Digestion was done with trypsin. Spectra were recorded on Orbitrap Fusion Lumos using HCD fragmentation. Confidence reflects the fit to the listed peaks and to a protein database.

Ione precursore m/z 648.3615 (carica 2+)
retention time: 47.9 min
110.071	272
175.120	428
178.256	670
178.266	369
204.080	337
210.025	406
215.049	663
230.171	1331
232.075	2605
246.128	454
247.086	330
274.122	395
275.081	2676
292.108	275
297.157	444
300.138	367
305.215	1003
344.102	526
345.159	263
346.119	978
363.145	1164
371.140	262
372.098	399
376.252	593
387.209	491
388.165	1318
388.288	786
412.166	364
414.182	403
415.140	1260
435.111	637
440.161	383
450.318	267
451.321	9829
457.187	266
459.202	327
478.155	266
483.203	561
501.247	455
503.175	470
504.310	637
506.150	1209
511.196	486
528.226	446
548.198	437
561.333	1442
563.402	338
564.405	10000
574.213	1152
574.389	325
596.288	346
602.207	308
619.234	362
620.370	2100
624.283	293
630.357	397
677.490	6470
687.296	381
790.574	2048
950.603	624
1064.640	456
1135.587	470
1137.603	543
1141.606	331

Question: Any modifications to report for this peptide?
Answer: Yes. Modification list: carbamidomethylation on C2, carbamidomethylation on C4 and a TMTpro tag on K8.

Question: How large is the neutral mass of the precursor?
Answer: From (m/z − 1.00728) × 2 we get 1294.708 Da.

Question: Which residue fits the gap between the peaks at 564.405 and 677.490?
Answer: That is a gap of 113.085, so it matches leucine or isoleucine (L/I) (residue mass 113.084).

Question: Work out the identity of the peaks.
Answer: 451.32 is y1, 564.41 is y2, 677.49 is y3, 790.57 is y4, 950.60 is y5, 1064.64 is y6, 232.08 is b2, 346.12 is b3, 506.15 is b4, 619.23 is b5, 602.21 is b5-NH3, 204.08 is a2, 478.16 is a4, 246.13 is int C[Carbamidomethyl]L-CO, 247.09 is int C[Carbamidomethyl]N-CO, 274.12 is int C[Carbamidomethyl]L, 275.08 is int C[Carbamidomethyl]N, 387.21 is int C[Carbamidomethyl]LL, 388.17 is int NC[Carbamidomethyl]L, 435.11 is int C[Carbamidomethyl]NC[Carbamidomethyl], 501.25 is int NC[Carbamidomethyl]LL, 548.20 is int C[Carbamidomethyl]NC[Carbamidomethyl]L, 305.22 is intact tag

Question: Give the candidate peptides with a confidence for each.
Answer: AC[Carbamidomethyl]NC[Carbamidomethyl]LLLK[TMTpro] (99%)